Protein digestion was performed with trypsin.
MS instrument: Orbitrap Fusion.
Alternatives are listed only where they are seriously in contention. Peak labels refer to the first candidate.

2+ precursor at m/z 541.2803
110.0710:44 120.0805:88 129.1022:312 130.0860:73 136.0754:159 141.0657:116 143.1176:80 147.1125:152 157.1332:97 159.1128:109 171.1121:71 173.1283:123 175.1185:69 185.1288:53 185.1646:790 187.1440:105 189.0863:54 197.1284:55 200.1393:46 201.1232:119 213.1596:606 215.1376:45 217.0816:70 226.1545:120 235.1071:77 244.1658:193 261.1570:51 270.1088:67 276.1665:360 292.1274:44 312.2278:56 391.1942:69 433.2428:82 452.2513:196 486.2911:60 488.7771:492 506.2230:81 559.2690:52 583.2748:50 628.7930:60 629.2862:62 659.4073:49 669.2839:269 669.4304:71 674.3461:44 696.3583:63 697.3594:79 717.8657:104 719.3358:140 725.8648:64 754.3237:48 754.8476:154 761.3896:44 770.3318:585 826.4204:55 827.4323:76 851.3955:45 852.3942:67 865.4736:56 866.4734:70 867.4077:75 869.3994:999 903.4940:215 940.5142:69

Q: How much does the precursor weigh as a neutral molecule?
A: 1080.546 Da [(m/z − 1.00728) × 2].

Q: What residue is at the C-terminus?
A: Arginine (R).

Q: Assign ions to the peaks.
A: {"y(1) +R": 175.1185, "y(2) +T": 276.1665, "y(3) +D": 391.1942, "y(4) +D": 506.2230, "y(5) +Y": 669.2839, "y(6) +T": 770.3318, "y(7) +V": 869.3994, "b(2) +LV": 213.1596, "b(3) +V": 312.2278, "y(7)-H2O": 851.3955, "a(2)": 185.1646, "internal VT-CO": 173.1283, "internal DT-CO": 189.0863, "internal VT": 201.1232, "internal DT": 217.0816, "immonium Y": 136.0754}

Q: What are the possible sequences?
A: LVVTYDDTR 99%

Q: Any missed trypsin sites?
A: Missed sites: 0.

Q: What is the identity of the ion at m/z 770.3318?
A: At m/z 770.3318: y(6), corresponding to the last 6 residues (TYDDTR), charge 1+.